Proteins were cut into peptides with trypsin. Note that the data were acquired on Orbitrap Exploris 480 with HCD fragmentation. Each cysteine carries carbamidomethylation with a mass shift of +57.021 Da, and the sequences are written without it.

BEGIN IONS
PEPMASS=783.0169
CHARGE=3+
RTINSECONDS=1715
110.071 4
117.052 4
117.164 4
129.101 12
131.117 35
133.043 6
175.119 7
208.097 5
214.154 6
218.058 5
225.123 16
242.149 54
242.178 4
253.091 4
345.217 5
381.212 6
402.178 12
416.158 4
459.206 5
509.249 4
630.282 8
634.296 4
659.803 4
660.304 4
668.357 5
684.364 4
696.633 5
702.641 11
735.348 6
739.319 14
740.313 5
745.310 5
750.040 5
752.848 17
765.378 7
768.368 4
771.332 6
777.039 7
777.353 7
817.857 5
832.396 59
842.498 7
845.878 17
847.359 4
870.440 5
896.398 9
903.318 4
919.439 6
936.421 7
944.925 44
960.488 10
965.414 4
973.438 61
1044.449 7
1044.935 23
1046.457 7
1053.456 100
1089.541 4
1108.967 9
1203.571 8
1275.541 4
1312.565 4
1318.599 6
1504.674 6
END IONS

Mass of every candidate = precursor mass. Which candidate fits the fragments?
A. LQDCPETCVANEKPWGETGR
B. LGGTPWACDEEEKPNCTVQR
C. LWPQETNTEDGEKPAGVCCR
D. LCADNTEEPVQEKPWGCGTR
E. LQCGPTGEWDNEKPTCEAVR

Answer: E (LQCGPTGEWDNEKPTCEAVR).

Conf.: very high
Peak assignments: 175.12 [y1+] | 634.30 [y5+] | 735.35 [y6+] | 832.40 [y7+] | 960.49 [y8+] | 1089.54 [y9+] | 1203.57 [y10+] | 1318.60 [y11+] | 659.80 [y11++] | 1504.67 [y12+] | 752.85 [y12++] | 845.88 [y14++] | 896.40 [y15++] | 944.93 [y16++] | 973.44 [y17++] | 1053.46 [y18++] | 702.64 [y18+++] | 242.15 [b2+] | 402.18 [b3+] | 459.21 [b4+] | 936.42 [y16-NH3++] | 1044.45 [y18-H2O++] | 1044.94 [y18-NH3++] | 1108.97 [y19-NH3++] | 225.12 [b2-NH3+] | 214.15 [a2+] | 218.06 [int(CG)] | 416.16 [int(WDN)] | 133.04 [imm(C(cam))] | 660.30 [y11++ 13C]